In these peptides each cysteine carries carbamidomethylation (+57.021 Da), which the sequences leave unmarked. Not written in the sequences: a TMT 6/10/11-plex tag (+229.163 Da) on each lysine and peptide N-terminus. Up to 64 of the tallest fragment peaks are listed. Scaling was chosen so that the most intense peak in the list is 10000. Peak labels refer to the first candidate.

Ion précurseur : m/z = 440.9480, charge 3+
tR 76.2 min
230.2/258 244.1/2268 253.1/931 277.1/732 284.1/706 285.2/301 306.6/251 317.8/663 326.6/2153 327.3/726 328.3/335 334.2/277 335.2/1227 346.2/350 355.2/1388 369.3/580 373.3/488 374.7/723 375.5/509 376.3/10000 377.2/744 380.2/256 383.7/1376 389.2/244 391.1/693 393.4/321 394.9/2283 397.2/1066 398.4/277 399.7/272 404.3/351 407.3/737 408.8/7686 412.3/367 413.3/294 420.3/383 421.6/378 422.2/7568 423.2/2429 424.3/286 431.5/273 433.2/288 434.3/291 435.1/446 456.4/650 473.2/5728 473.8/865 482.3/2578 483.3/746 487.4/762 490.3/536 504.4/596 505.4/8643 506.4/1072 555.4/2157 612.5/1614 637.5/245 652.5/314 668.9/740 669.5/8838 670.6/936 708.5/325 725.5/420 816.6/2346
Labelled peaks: y(1) 376.3, y(2) 505.4, y(2)++ 253.1, y(3) 652.5, y(4)++ 355.2, y(5)++ 383.7, b(2) 456.4, b(3) 555.4, b(4) 612.5, b(5) 669.5, b(5)++ 335.2, b(6) 816.6, b(6)++ 408.8, b(7)++ 473.2, y(2)-H2O 487.4, y(1) iso1 377.2, y(2) iso1 506.4, b(5) iso1 670.6
Peptide: LIVGGFEK
Est. probability: 99%
Molecular formula: C57[13C]8H107N11[15N]2O15
Precursor error: +0.2 ppm
Matched intensity: 60%
Cleavages seen: 6 of 7
Residues the ladder does not order: L1-I2

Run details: Source species: Synechococcus elongatus PCC 7942 = FACHB-805. Sample conditions: strain: PCC 7942; time: dusk; extract: soluble supernatant fraction. Enzymatic digestion was performed using trypsin. Peptides were fragmented with CID and the spectra were recorded on Orbitrap Fusion Lumos. The fragment scans are low resolution (about ±0.5 m/z).